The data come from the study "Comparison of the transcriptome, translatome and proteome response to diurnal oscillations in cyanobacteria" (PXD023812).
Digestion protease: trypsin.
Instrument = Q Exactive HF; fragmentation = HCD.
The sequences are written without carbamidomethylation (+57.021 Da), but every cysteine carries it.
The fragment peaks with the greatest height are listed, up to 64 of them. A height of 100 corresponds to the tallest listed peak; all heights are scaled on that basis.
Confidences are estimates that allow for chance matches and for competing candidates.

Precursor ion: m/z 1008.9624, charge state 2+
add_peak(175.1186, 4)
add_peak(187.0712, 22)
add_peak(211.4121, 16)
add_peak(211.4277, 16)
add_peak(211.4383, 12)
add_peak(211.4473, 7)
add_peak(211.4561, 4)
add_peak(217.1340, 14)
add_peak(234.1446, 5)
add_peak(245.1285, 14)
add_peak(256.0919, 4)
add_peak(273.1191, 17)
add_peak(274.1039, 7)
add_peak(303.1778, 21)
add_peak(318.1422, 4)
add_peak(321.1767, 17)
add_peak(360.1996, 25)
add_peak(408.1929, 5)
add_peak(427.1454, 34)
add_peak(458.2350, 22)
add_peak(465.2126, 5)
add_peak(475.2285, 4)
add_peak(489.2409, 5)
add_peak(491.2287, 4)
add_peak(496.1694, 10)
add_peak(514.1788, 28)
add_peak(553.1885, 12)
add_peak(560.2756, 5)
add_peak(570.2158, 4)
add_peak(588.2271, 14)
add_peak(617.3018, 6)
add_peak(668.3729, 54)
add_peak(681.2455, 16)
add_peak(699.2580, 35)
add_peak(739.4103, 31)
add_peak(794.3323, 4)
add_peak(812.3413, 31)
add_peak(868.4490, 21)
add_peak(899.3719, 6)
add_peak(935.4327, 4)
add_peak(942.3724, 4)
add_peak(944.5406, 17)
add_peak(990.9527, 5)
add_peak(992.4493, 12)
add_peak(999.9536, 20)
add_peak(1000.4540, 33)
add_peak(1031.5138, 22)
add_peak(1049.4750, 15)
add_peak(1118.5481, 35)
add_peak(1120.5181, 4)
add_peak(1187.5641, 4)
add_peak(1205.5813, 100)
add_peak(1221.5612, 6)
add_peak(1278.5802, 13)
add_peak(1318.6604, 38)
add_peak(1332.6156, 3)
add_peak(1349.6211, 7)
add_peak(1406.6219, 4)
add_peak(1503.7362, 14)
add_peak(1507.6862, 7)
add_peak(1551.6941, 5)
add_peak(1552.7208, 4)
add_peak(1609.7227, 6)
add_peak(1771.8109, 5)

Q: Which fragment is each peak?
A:
234.1446  y2
321.1767  y3
458.2350  y4
668.3729  y6
739.4103  y7
868.4490  y8
1031.5138  y9
1118.5481  y10
1205.5813  y11
1318.6604  y12
1503.7362  y14
427.1454  b4
514.1788  b5
699.2580  b7
812.3413  b8
899.3719  b9
1187.5641  y11-H2O
496.1694  b5-H2O
553.1885  b6-H2O
681.2455  b7-H2O
794.3323  b8-H2O
999.9536  prec-H2O 2+
1000.4540  prec-NH3 2+
187.0712  EG internal
256.0919  GES-H2O internal
273.1191  SGQ internal
274.1039  GES internal

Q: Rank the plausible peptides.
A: (pyro)-QEGESGQISSYEAPIHSSK
Probability: 0.99